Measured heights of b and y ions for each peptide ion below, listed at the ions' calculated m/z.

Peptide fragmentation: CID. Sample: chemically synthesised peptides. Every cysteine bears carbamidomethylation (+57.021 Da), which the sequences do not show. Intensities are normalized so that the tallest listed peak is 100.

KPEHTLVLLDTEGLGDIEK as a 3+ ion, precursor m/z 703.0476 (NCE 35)
[226.1550,2] [b(2)] / [276.1554,9] [y(2)] / [353.6978,2] [b(6) 2+] /
[355.1976,5] [b(3)] / [389.2395,7] [y(3)] / [403.2320,10] [b(7) 2+] /
[430.7216,1] [y(8) 2+] / [459.7740,34] [b(8) 2+] / [481.2455,10] [y(9) 2+] /
[492.2565,2] [b(4)] / [504.2664,24] [y(4)] / [516.3160,52] [b(9) 2+] /
[538.7590,6] [y(10) 2+] / [561.2878,55] [y(5)] / [573.8295,40] [b(10) 2+] /
[593.3042,5] [b(5)] / [595.3010,5] [y(11) 2+] / [624.3533,16] [b(11) 2+] /
[651.8430,11] [y(12) 2+] / [674.3719,21] [y(6)] / [688.8746,93] [b(12) 2+] /
[717.3854,18] [b(13) 2+] / [731.3934,52] [y(7)] / [757.9193,4] [y(14) 2+] /
[773.9274,100] [b(14) 2+] / [802.4381,52] [b(15) 2+] / [805.4567,16] [b(7)] /
[808.4431,6] [y(15) 2+] / [860.4360,29] [y(8)] / [876.9725,11] [y(16) 2+] /
[916.4937,26] [b(17) 2+] / [918.5407,18] [b(8)] / [941.4938,13] [y(17) 2+] /
[961.4836,22] [y(9)] / [981.0150,45] [b(18) 2+] / [990.0202,6] [y(18) 2+] /
[1031.6248,7] [b(9)] / [1076.5106,27] [y(10)] / [1146.6517,6] [b(10)] /
[1189.5947,9] [y(11)] / [1302.6787,2] [y(12)]

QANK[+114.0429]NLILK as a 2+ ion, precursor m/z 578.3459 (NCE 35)
[200.1030,6] [b(2)] / [243.6861,5] [y(4) 2+] / [260.1969,100] [y(2)] /
[278.6455,1] [b(4) 2+] / [314.1459,4] [b(3)] / [373.2809,51] [y(3)] /
[392.2090,4] [b(6) 2+] / [421.7766,29] [y(6) 2+] / [448.7511,59] [b(7) 2+] /
[478.7980,42] [y(7) 2+] / [486.3650,33] [y(4)] / [505.2931,10] [b(8) 2+] /
[514.3166,39] [y(8) 2+] / [556.2838,32] [b(4)] / [600.4079,63] [y(5)] /
[670.3267,6] [b(5)] / [783.4108,5] [b(6)] / [842.5458,18] [y(6)] /
[896.4948,16] [b(7)] / [956.5887,20] [y(7)] / [1009.5789,21] [b(8)] /
[1027.6259,6] [y(8)]

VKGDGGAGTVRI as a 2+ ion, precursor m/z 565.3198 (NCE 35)
[228.1707,11] [b(2)] / [285.1921,1] [b(3)] / [288.2030,2] [y(2)] /
[387.2714,3] [y(3)] / [400.2191,14] [b(4)] / [457.2405,2] [b(5)] /
[488.3191,2] [y(4)] / [499.7725,15] [b(11) 2+] / [514.2620,5] [b(6)] /
[515.7856,46] [y(11) 2+] / [545.3406,12] [y(5)] / [585.2991,4] [b(7)] /
[616.3777,5] [y(6)] / [673.3992,7] [y(7)] / [730.4206,34] [y(8)] /
[743.3682,1] [b(9)] / [842.4366,2] [b(10)] / [845.4476,9] [y(9)] /
[902.4690,100] [y(10)]